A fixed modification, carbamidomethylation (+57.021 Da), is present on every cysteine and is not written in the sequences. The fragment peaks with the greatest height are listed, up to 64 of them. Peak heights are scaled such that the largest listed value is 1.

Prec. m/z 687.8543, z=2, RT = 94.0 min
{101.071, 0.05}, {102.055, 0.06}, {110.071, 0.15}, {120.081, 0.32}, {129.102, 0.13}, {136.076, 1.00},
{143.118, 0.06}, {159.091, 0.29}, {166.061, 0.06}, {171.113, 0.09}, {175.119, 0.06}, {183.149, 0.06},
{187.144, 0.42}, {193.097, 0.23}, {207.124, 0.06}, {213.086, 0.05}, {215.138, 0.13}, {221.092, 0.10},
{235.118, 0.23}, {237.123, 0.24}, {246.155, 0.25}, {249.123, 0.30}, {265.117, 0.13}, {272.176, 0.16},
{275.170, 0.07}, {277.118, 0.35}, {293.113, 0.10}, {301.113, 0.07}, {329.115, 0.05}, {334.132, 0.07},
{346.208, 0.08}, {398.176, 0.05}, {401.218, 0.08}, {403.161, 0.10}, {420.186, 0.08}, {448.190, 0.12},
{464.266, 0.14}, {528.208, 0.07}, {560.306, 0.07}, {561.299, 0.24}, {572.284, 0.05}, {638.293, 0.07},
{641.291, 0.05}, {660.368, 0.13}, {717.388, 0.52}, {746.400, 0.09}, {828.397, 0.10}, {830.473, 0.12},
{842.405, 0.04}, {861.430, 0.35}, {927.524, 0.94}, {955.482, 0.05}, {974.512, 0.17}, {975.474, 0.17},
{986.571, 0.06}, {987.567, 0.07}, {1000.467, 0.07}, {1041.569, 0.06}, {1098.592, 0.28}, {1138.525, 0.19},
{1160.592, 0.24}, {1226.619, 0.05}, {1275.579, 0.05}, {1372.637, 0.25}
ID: FEGNPLGVISDAR
Certainty: 0.99
Lower-ranked matches: n/a
Precursor mass error: +0.1 ppm
Residues the ladder does not order: F1-E2, I9-D11
Explained peaks: {"175.119": "y1", "246.155": "y2", "561.299": "y5", "660.368": "y6", "717.388": "y7", "830.473": "y8", "927.524": "y9", "464.266": "y9(2+)", "1041.569": "y10", "1098.592": "y11", "277.118": "b2", "528.208": "b5-NH3", "641.291": "b6-NH3", "249.123": "a2", "301.113": "EGN internal", "102.055": "E immonium", "120.081": "F immonium"}

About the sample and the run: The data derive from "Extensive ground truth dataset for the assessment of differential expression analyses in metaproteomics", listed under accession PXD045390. Digest: trypsin. Mass spectrometer Orbitrap Exploris 480, fragmentation HCD.